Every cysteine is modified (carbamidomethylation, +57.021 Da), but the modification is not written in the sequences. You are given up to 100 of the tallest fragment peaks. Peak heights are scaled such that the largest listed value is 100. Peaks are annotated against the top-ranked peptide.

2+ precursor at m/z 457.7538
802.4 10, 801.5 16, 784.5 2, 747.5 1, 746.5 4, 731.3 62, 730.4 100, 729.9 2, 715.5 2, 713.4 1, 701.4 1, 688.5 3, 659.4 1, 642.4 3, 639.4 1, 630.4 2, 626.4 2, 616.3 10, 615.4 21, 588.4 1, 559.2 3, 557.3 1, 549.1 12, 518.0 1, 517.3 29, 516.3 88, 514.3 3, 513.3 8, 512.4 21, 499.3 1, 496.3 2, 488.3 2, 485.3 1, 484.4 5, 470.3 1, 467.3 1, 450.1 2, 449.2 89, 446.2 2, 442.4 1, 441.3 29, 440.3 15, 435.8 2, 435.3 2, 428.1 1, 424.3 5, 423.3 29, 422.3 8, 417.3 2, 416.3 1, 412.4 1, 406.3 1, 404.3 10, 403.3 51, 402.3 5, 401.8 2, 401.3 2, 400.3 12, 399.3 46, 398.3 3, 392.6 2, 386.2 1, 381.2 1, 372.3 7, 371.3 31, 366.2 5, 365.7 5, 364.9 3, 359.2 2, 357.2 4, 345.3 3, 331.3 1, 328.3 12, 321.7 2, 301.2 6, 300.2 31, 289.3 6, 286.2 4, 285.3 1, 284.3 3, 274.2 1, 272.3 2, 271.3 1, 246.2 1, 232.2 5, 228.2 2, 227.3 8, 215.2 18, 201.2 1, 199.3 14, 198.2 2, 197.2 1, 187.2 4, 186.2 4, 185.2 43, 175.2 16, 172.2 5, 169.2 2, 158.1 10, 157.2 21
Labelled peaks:
m/z 175.2: y_1+
m/z 289.3: y_2+
m/z 403.3: y_3+
m/z 516.3: y_4+
m/z 615.4: y_5+
m/z 730.4: y_6+
m/z 801.5: y_7+
m/z 185.2: b_2+
m/z 300.2: b_3+
m/z 399.3: b_4+
m/z 512.4: b_5+
m/z 626.4: b_6+
m/z 784.5: y_7-NH3+
m/z 484.4: a_5+
m/z 157.2: a_2+ or y_1-H2O+
m/z 449.2: parent-H2O++
m/z 400.3: b_4+ 13C
m/z 404.3: y_3+ 13C
m/z 513.3: b_5+ 13C
m/z 517.3: y_4+ 13C
m/z 616.3: y_5+ 13C
m/z 731.3: y_6+ 13C
m/z 802.4: y_7+ 13C
Proposed peptides:
#1 IADVINNR - firm, 99%
PTMs: none | Molecular formula: C38H67N13O13 | Calculated monoisotopic mass: 913.4981 Da | Mass error: -5.6 ppm | Cleavages seen: 7 of 7 | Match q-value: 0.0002 | Precursor neutral mass: 913.493 Da | Stretches of unproven order: none

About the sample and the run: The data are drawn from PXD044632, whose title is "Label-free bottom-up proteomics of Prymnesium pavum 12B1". Sample source (organism): Prymnesium parvum. Recorded for this sample: strain: 12B1; material: lyophilized cell pellet; extract: tryptic peptides (urea/SDS lysate). Proteolysis: trypsin. The instrument in this experiment was Orbitrap Fusion; ions were fragmented by CID. Fragment tolerance: 0.5 m/z.